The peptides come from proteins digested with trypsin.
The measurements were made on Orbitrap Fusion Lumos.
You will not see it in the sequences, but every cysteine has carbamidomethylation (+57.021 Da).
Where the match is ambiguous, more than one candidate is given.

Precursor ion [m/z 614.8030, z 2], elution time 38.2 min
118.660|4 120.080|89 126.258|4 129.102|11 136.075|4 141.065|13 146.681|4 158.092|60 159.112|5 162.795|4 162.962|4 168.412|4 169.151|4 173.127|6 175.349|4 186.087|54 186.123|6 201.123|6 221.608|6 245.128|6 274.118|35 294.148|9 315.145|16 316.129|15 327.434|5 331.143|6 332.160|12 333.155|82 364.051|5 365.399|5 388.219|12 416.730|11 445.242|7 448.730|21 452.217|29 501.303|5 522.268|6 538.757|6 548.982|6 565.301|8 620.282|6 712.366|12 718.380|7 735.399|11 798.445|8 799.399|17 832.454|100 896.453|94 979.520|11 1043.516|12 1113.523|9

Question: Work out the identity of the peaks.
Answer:
120.080 immonium F
129.102 y1-18
158.092 a2
173.127 IS-28 internal
186.087 b2
201.123 IS internal
245.128 FP internal
294.148 y2
315.145 b3-18
316.129 b3-17
332.160 FPS internal
333.155 b3
388.219 y4-64
416.730 y8-64(2+)
445.242 PSFI internal
448.730 y8(2+)
452.217 y4
501.303 y5-64
522.268 y9(2+)
565.301 y5
712.366 y6
735.399 y7-64
799.399 y7
832.454 y8-64
896.453 y8
979.520 y9-64
1043.516 y9

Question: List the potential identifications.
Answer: NAFPSFISAM[Oxidation]K (99%)

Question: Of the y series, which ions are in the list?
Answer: y2, y4, y5, y6, y7, y8 and y9.

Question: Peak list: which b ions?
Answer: b2 and b3.

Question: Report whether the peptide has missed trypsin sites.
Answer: Count: 0.